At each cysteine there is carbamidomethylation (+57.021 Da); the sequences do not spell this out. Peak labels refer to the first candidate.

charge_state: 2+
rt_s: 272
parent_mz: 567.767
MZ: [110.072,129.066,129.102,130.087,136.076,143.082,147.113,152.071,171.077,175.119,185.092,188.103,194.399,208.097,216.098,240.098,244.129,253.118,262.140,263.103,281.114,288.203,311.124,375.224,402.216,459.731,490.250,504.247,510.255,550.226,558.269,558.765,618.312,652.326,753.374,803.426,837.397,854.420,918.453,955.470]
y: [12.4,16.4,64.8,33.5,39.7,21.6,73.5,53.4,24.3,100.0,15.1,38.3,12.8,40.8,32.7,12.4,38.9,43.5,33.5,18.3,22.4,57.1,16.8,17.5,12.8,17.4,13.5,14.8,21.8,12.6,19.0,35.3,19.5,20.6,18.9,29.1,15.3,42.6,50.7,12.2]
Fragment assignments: y_1 (147.113), y_1-H2O (129.102), y_8 (918.453), y_2-H2O (244.129), p-H2O^2 (558.765), y_1-NH3 (130.087), y_2 (262.140), y_7 (803.426), y_9^2 (510.255), y_5 (618.312), y_3 (375.224), y_8^2 (459.731), y_4 (490.250), y_7^2 (402.216)
Proposed sequence: N(deam)TDGKQDLDK - 98%
Mods: deamidation on N1; Elemental formula: C45H75N13O21; Protein match: Sciellin (SCEL, O95171); Protein positions: 481-490; Organism: Homo sapiens

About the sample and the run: Organism(s): Homo sapiens. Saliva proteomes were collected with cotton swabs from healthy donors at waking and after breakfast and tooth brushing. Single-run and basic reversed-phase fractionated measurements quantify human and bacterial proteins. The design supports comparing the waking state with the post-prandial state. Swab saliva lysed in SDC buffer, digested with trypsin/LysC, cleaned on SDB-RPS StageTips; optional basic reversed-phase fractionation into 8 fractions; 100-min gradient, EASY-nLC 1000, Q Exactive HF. Conditions of this sample: material: saliva; clinical group: healthy; fraction: 6. Enzyme used for proteolysis: trypsin. Which fragmentation method? HCD.